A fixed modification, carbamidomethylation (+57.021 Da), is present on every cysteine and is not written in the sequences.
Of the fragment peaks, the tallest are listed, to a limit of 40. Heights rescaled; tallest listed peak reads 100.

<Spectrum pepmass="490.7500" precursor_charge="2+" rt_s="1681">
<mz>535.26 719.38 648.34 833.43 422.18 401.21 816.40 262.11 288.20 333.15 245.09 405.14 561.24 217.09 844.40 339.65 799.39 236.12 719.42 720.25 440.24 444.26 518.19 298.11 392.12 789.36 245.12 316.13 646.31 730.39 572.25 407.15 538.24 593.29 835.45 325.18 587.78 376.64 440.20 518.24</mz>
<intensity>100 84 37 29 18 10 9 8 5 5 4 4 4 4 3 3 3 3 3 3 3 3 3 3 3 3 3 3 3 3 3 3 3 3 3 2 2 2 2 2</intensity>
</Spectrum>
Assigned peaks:
b2-NH3	245.09
y2-NH3	245.12
b2	262.11
b3-NH3	316.13
b3	333.15
y3-NH3	405.14
y3	422.18
y4-NH3	518.24
y4	535.26
y5	648.34
y6	719.38
b7-NH3	789.36
y7-NH3	816.40
y7	833.43
Peptide: FNAILCSR
Estimated probability: 99%
Mods: only the fixed ones | Chemical formula: C42H69N13O12S | Theoretical neutral mass: 979.4909 Da | Matched intensity: 78% | Cleavages seen: 5 of 7 | Taxon: Mus musculus

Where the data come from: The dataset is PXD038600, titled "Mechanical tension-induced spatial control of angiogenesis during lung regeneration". Sample: Mus musculus. The study asks how altered mechanical forces after unilateral pneumonectomy spatially control blood vessel formation during mouse lung regrowth. Extracellular matrix was isolated from proximal and peripheral lung regions of sham-operated and pneumonectomy-treated mice (three each) and profiled by proteomics. Protease for the digest: trypsin. The instrument in this experiment was Q Exactive HF.